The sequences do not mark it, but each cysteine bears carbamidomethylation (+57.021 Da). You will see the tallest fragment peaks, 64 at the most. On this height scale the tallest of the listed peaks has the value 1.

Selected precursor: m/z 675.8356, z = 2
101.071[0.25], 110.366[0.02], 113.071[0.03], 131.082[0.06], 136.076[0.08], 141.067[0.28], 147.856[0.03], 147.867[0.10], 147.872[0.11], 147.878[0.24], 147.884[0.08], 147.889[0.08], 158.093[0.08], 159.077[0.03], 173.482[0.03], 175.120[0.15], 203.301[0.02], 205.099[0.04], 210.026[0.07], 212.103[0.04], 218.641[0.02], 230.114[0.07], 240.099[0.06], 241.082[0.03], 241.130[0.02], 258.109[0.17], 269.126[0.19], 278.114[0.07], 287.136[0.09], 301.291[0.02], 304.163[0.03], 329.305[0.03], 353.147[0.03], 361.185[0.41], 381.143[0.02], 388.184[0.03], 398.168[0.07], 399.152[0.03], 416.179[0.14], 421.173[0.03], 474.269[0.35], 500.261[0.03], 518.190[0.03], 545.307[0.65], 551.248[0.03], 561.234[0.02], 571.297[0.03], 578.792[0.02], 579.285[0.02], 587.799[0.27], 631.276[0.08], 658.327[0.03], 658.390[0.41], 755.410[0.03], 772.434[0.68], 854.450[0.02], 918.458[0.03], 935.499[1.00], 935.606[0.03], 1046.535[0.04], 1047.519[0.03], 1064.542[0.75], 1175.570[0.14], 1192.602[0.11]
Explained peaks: 935.499 [y8+], 1064.542 [y9+], 772.434 [y7+], 545.307 [y5+], 658.390 [y6+], 361.185 [y3+], 474.269 [y4+], 141.067 [b2-H2O+], 587.799 [y10-H2O++], 101.071 [imm Q], 269.126 [b3-H2O+], 258.109 [internal QE], 175.120 [y1+], 1175.570 [y10-NH3+], 416.179 [b4+], 1192.602 [y10+], 287.136 [b3+], 158.093 [y1-NH3+], 136.076 [imm Y], 230.114 [internal TQ], 278.114 [internal YN], 398.168 [b4-H2O+], 240.099 [internal QE-H2O], 131.082 [a2+], 1046.535 [y9-H2O+], 212.103 [internal TQ-H2O], 304.163 [y2+], 159.077 [b2+], 421.173 [internal QEY], 388.184 [a4+], 1047.519 [b10+], 755.410 [y7-NH3+], 399.152 [b4-NH3+], 561.234 [b5-H2O+]
Proposed peptide: GTQEYNLALGER, probability 0.99
Formula: C57H91N17O21
Monoisotopic mass: 1349.6575 Da
Matched intensity: 83%
Bonds covered: 10 of 11
Precursor neutral mass: 1349.657 Da
Stretches of unproven order: G1-T2

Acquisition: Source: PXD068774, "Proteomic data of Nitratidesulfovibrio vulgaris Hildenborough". Source species: Nitratidesulfovibrio vulgaris str. Hildenborough. Proteins were digested with trypsin. Instrument: Orbitrap Fusion; fragmentation: HCD.